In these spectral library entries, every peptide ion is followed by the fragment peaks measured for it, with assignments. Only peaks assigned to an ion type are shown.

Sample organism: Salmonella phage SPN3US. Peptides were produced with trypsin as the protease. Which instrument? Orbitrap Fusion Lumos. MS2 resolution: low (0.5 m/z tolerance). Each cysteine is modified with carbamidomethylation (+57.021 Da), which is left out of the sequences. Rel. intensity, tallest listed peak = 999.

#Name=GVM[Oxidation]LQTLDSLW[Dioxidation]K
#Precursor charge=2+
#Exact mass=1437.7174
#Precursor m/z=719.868
│ Product m/z │ norm. int. │ Annotation │
│ 129.2 │ 400 │ a2 │
│ 147.2 │ 130 │ y1 │
│ 157.1 │ 328 │ b2 │
│ 304.2 │ 999 │ b3 │
│ 348.2 │ 128 │ y2-NH3 │
│ 365.2 │ 272 │ y2 │
│ 366.3 │ 81 │ y2+i │
│ 389.3 │ 237 │ a4 │
│ 417.3 │ 171 │ b4 │
│ 478.3 │ 100 │ y3 │
│ 565.3 │ 307 │ y4 │
│ 680.4 │ 340 │ y5 │
│ 681.4 │ 187 │ y5+i │
│ 793.5 │ 178 │ y6 │
│ 894.5 │ 388 │ y7 │
│ 1005.5 │ 266 │ y8-NH3 │
│ 1022.5 │ 183 │ y8 │
│ 1135.6 │ 148 │ y9 │
Estimated confidence: 0.90